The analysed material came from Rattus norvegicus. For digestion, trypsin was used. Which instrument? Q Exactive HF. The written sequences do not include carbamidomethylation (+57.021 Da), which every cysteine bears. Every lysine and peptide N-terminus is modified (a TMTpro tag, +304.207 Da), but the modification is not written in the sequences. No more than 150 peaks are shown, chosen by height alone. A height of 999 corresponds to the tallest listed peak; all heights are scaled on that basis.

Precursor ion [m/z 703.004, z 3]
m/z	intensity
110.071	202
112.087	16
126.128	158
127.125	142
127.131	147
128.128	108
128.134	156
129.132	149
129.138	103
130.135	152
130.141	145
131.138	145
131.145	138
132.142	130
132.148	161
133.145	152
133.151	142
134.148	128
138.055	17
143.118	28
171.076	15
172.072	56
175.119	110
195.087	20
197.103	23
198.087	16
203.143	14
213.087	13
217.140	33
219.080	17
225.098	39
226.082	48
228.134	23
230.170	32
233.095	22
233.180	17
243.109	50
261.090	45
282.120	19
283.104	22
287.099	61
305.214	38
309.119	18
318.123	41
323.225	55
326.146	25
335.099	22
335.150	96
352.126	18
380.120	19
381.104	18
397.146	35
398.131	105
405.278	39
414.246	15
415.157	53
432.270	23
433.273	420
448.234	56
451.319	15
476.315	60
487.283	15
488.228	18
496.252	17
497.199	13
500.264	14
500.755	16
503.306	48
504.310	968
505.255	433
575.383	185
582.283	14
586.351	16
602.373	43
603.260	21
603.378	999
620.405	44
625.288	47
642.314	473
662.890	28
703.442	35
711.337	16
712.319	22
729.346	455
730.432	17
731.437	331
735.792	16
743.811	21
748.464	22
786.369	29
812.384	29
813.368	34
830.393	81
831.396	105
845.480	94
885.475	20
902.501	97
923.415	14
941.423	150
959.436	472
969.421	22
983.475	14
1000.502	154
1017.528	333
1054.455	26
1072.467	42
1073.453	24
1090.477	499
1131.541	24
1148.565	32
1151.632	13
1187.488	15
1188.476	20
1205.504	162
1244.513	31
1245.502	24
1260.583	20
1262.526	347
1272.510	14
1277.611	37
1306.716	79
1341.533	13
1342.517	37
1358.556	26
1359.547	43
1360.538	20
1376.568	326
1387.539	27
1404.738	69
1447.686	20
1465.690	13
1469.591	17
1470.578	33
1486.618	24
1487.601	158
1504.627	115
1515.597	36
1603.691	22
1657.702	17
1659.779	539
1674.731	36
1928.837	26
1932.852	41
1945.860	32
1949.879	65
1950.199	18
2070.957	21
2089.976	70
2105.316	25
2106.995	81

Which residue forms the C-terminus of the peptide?
It is arginine (R).

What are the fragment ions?
  175.12 y1
  335.15 y2
  448.23 y3
  505.26 y4
  642.31 y5
  729.35 y6
  830.39 y7
  959.44 y8
  1090.48 y9
  1205.50 y10
  603.26 y10++
  1262.53 y11
  1376.57 y12
  1504.63 y13
  1603.69 y14
  1674.73 y15
  433.27 b1
  504.31 b2
  603.38 b3
  731.44 b4
  845.48 b5
  902.50 b6
  1017.53 b7
  1148.57 b8
  1277.61 b9
  1465.69 b11
  1659.78 b13
  318.12 y2-NH3
  488.23 y4-NH3
  625.29 y5-NH3
  711.34 y6-H2O
  712.32 y6-NH3
  812.38 y7-H2O
  813.37 y7-NH3
  941.42 y8-H2O
  1072.47 y9-H2O
  1073.45 y9-NH3
  1187.49 y10-H2O
  1188.48 y10-NH3
  1244.51 y11-H2O
  1358.56 y12-H2O
  1359.55 y12-NH3
  1486.62 y13-H2O
  1487.60 y13-NH3
  743.81 y13-H2O++
  1657.70 y15-NH3
  487.28 b2-NH3
  586.35 b3-NH3
  885.48 b6-NH3
  1000.50 b7-NH3
  1131.54 b8-NH3
  1260.58 b9-NH3
  1447.69 b11-H2O
  405.28 a1
  476.32 a2
  575.38 a3
  703.44 a4
  2107.00 precursor
  172.07 internal NG
  195.09 internal HG
  197.10 internal SH-CO
  225.10 internal SH
  228.13 internal VQ
  233.10 internal ME-CO
  243.11 internal QN
  261.09 internal ME
  282.12 internal SHG
  287.10 internal NGD
  326.15 internal TSH
  415.16 internal QNGD
  110.07 Imm-H
  112.09 Imm-R-NH3
  305.21 cleaved tag
  126.13 reporter
  127.13 reporter
  127.13 reporter
  128.13 reporter
  128.13 reporter
  129.13 reporter
  129.14 reporter
  130.14 reporter
  130.14 reporter
  131.14 reporter
  131.15 reporter
  132.14 reporter
  132.15 reporter
  133.15 reporter
  133.15 reporter
  134.15 reporter

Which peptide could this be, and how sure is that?
QAVQNGDMETSHGICR
ID confidence: 99%

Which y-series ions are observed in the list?
y1, y2, y3, y4, y5, y6, y7, y8, y9, y10, y11, y12, y13, y14 and y15.

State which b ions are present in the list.
b1, b2, b3, b4, b5, b6, b7, b8, b9, b11 and b13.

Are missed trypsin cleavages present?
There are none.

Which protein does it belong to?
Importin-13 (Ipo13, Q9JM04), residues 295 to 310.